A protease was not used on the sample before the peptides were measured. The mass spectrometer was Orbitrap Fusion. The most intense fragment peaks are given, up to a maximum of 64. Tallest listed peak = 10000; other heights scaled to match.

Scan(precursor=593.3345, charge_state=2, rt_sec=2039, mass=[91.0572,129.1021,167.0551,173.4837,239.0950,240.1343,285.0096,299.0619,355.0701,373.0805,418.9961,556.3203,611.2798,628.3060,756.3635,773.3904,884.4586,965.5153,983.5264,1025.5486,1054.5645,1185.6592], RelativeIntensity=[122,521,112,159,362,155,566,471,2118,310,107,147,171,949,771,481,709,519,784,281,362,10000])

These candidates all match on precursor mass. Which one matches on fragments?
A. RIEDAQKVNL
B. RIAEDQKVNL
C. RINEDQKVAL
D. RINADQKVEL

Chosen: C (RINEDQKVAL).

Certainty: 99%
Ion assignments:
628.3060: b5
756.3635: b6
884.4586: b7
983.5264: b8
1054.5645: b9
611.2798: b5-NH3
965.5153: b8-H2O
1185.6592: p